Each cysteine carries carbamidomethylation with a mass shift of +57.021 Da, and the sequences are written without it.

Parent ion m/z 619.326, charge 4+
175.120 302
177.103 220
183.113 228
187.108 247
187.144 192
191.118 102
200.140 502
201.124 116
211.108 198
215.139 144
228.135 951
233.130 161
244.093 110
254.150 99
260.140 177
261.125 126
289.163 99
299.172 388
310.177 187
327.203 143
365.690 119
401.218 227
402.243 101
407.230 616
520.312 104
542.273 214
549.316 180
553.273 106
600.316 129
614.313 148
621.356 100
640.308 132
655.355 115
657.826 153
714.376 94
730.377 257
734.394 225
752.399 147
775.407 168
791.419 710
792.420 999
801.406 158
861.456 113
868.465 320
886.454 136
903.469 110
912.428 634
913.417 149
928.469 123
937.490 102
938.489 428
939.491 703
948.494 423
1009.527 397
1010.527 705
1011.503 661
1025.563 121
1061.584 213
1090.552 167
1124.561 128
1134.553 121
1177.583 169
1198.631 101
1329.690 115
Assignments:
m/z 187.108: b2+
m/z 310.177: y2+
m/z 407.230: y3+
m/z 520.312: y4+
m/z 734.394: y19+++
m/z 792.420: y21+++
m/z 861.456: y7+
m/z 868.465: y15++
m/z 928.469: y16-NH3++
m/z 948.494: y8+
m/z 1061.584: y9+
m/z 1198.631: y10+
Assignment: VSSSIQHPETPLHISGFHLPYK
Estimated probability: 99%
Modifications: none; Chemical formula: C114H172N30O32; Source protein: RNA-binding protein NOB1 (NOB1, Q9ULX3); Residues: 112-133; Species: Homo sapiens

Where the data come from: Organism of origin: Homo sapiens. Conditions of this sample: time: 3 h; method: label-free. Digestion of the proteins employed trypsin. The peptide ions were fragmented by HCD.